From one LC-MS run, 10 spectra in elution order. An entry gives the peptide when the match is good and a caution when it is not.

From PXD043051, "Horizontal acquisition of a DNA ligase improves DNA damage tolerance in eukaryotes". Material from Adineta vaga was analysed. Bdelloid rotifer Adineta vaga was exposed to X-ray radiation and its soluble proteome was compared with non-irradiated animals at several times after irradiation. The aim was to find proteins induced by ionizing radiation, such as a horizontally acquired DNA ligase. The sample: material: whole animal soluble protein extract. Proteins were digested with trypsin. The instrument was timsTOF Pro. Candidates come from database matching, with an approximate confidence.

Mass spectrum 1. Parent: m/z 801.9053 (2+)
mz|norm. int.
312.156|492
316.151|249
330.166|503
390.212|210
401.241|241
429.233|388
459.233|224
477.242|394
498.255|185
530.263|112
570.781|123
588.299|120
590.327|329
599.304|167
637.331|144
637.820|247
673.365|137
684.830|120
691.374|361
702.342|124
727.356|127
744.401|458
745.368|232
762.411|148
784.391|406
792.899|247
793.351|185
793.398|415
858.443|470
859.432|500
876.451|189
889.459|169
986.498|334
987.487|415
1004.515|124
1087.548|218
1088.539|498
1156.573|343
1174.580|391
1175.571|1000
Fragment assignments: nothing assigned
ID: no confident match
Measured neutral mass: 1601.796 Da

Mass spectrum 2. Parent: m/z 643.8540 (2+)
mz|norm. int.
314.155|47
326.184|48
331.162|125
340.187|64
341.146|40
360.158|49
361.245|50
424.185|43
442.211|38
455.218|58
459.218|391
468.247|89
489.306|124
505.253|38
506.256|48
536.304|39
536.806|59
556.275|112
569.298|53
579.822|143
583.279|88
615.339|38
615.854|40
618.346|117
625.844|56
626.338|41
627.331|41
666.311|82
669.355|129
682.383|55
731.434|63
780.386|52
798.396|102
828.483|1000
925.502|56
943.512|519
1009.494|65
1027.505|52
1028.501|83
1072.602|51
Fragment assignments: b4-H2O at 326.18 | internal SKD at 331.16 | internal PIE at 340.19 | y3 at 361.25 | b9-NH3++ at 455.22 | b5 at 459.22 | internal PIEQ at 468.25 | y4 at 489.31 | b10-H2O++ at 505.25 | y9++ at 536.30 | b6 at 556.28 | y10++ at 579.82 | y11++ at 615.34 | y5 at 618.35 | b7 at 669.36 | y6 at 731.43 | b8-H2O at 780.39 | b8 at 798.40 | y7 at 828.48 | y8-H2O at 925.50 | y8 at 943.51 | b10-H2O at 1009.49 | b10 at 1027.51
ID: GASKDPIEQTIK
ID confidence: 99%
Mods: none
Share of listed intensity explained: 79%
Measured neutral mass: 1285.693 Da
Residues whose order the peaks leave open: I11-K12

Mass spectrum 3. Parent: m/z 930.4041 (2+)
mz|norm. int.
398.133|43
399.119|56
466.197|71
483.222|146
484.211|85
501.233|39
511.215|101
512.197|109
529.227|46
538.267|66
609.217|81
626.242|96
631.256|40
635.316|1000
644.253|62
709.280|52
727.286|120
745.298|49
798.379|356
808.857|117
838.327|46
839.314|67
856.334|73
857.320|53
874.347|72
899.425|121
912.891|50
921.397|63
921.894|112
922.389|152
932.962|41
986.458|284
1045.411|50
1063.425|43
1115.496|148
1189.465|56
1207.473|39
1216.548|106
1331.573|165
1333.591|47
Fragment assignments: b4-H2O at 398.13 | b4-NH3 at 399.12 | a5 at 501.23 | b5-H2O at 511.22 | b5-NH3 at 512.20 | b5 at 529.23 | y4 at 538.27 | b6-H2O at 626.24 | y5 at 635.32 | b6 at 644.25 | b7-H2O at 727.29 | b7 at 745.30 | y6 at 798.38 | y14++ at 808.86 | b8-H2O at 856.33 | b8-NH3 at 857.32 | b8 at 874.35 | y7 at 899.43 | precursor-H2O++ at 921.40 | precursor-NH3++ at 921.89 | precursor-NH3++ isotope at 922.39 | y8 at 986.46 | y9 at 1115.50 | b11-H2O at 1207.47 | y10 at 1216.55 | y11 at 1331.57
ID: ENS(fo)GIDTESTYPYEAR
ID confidence: 45%
Other contenders: ENS(fo)GLDTESTYPYEAR, probability 45%; anything else, probability 10%
Leucine and isoleucine cannot be told apart here.
Measured neutral mass: 1858.794 Da

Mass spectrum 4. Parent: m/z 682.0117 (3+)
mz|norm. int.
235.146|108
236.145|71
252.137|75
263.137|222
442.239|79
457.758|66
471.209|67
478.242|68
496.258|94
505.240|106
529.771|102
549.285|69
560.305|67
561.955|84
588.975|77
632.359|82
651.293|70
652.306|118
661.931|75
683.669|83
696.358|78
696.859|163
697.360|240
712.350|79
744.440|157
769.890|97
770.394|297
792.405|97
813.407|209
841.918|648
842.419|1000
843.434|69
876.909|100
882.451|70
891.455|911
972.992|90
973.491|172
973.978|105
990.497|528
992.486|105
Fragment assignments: nothing assigned
ID: no peptide assigned
Measured neutral mass: 2043.013 Da

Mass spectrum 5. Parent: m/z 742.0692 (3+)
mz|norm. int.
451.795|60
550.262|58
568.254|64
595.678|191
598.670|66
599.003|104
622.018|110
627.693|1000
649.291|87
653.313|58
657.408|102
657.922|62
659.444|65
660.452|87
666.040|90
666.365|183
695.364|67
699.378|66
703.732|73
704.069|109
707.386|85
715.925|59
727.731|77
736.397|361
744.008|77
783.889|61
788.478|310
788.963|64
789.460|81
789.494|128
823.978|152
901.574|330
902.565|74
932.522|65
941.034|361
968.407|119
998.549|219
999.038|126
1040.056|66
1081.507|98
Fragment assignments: internal PHAFD at 568.25 | y16+++ at 627.69 | b6 at 649.29 | b12-H2O++ at 653.31 | y11++ at 657.41 | y5 at 659.44 | y18+++ at 703.73 | y18+++ isotope at 704.07 | precursor-NH3+++ at 736.40 | y6 at 788.48 | y14++ at 823.98 | y7 at 901.57 | y16-NH3++ at 932.52 | y16++ at 941.03 | b9 at 968.41 | y17++ at 998.55 | b10 at 1081.51
ID: DIDPHAFDGLNKLEK(cam)LTIK
ID confidence: 65%
Other contenders: DIDPHAFDGLNKLEKLTIK(cam), probability 5%; anything else, probability 30%
The peaks do not settle the modification site.
Measured neutral mass: 2223.186 Da

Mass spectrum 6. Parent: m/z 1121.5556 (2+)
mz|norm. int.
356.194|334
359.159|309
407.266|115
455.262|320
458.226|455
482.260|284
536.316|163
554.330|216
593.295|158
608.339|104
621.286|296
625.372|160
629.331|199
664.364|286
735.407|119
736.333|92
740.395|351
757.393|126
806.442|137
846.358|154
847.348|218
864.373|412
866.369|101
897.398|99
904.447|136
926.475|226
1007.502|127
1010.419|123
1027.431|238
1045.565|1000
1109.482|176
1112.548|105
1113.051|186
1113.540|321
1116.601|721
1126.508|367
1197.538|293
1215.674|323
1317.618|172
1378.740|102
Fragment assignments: b3 at 356.19 | b4 at 455.26 | b5-H2O at 536.32 | b5 at 554.33 | b6-NH3 at 608.34 | b6 at 625.37 | b7 at 740.40 | b8 at 926.48
ID: LNQVVADWGNQNFQFSPFK via the M+3 peak
ID confidence: 60%
Other contenders: anything else, probability 40%
Measured neutral mass: 2241.097 Da (M+3 peak)

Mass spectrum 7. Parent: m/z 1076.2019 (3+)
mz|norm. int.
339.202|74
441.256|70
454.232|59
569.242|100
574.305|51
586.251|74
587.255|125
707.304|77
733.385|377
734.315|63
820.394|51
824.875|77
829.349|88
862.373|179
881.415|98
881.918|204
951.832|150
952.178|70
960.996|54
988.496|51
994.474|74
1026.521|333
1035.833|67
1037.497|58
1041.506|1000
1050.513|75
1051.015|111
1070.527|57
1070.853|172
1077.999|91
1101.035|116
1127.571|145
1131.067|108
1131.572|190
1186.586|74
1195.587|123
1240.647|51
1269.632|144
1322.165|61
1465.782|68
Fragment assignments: internal LPQ at 339.20 | internal PNEL at 454.23 | b5 at 586.25 | y13++ at 733.39 | b14++ at 824.88 | b7 at 829.35 | b15++ at 881.42 | b15++ isotope at 881.92 | y9 at 1026.52 | b18-H2O++ at 1041.51 | b18++ at 1050.51 | b18++ isotope at 1051.02 | precursor-NH3+++ at 1070.53 | precursor-NH3+++ isotope at 1070.85 | b19++ at 1101.04 | y10 at 1127.57 | y11 at 1240.65
ID: DMEPLGWIHTQPNELPQLTPQDITTH(ox)AK
ID confidence: 20%
Other contenders: DMEPLGWIHTQPNELPQLTP(ox)QDITTHAK, probability 15%; anything else, probability 65%
The peaks do not settle the modification site.
Measured neutral mass: 3225.584 Da

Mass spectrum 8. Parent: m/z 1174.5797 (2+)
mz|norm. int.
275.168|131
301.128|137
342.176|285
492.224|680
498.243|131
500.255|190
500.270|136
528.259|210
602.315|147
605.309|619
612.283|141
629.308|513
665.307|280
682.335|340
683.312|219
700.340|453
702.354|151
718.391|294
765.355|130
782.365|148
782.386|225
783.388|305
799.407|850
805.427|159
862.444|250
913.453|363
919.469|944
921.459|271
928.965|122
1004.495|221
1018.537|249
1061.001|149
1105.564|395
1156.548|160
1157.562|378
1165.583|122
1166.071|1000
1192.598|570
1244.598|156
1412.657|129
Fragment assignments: y2 at 275.17 | internal AVNG at 342.18 | y4 at 492.22 | y5 at 605.31 | b6 at 700.34 | y6 at 718.39 | b7 at 799.41 | y7 at 805.43 | y8 at 862.44 | b8 at 913.45 | y9 at 919.47 | y10 at 1018.54 | y11 at 1105.56 | b10 at 1156.55 | precursor-H2O++ at 1165.58 | precursor-NH3++ at 1166.07 | y12 at 1192.60 | b13-NH3 at 1412.66
ID: S(fo)LDWVAVNGWSSVGGSLLGC(cam)QK
ID confidence: 60%
Other contenders: (fo)-SLDWVAVNGWSSVGGSLLGC(cam)QK, probability 25%; anything else, probability 15%
The peaks do not settle the modification site.
Measured neutral mass: 2347.145 Da

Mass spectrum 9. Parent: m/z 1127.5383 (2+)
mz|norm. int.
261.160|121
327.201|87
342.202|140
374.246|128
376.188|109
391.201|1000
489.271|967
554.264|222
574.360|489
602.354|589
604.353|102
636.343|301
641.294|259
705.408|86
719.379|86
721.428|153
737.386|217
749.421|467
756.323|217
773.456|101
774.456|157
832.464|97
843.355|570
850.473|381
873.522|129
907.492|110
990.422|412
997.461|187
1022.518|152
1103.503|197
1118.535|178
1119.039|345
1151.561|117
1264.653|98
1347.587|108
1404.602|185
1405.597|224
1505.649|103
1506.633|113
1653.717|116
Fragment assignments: b2 at 261.16 | internal LDI at 342.20 | b3 at 374.25 | internal FLD at 376.19 | b4 at 489.27 | a5 at 574.36 | b5 at 602.35 | a6 at 721.43 | b6 at 749.42 | b7-H2O at 832.46 | b7 at 850.47 | b8 at 907.49 | b9 at 1022.52 | b10 at 1151.56 | b11 at 1264.65
ID: LFLDIFTGDELC(cam)SDSYPMK via the M+3 peak
ID confidence: 60%
Other contenders: IFLDIFTGDELC(cam)SDSYPMK via the M+3 peak, probability 25%
Leucine and isoleucine cannot be told apart here.
Measured neutral mass: 2253.062 Da (M+3 peak)

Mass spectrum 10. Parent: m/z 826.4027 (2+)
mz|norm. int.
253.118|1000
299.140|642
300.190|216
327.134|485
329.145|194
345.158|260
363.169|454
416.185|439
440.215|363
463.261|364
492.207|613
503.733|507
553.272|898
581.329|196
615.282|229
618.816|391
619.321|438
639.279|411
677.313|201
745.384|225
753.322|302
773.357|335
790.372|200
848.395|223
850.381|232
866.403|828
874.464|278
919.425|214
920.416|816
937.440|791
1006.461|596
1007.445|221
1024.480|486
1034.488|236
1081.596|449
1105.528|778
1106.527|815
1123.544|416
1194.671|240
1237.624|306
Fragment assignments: y2 at 253.12 | internal YY-CO at 299.14 | internal SVL at 300.19 | internal YY at 327.13 | b3-H2O at 345.16 | b3 at 363.17 | y3 at 416.19 | b4 at 492.21 | b5 at 639.28 | b6 at 753.32 | b7-H2O at 848.40 | b7 at 866.40 | b8-H2O at 919.43 | b8-NH3 at 920.42 | b8 at 937.44 | b9-H2O at 1006.46 | b9-NH3 at 1007.45 | b9 at 1024.48 | b10-H2O at 1105.53 | b10-NH3 at 1106.53 | b10 at 1123.54
ID: SFQEFNLASVLYYA
ID confidence: 99%
Mods: none
Share of listed intensity explained: 64%
Measured neutral mass: 1650.791 Da
Residues whose order the peaks leave open: S1-Q3, Y13-A14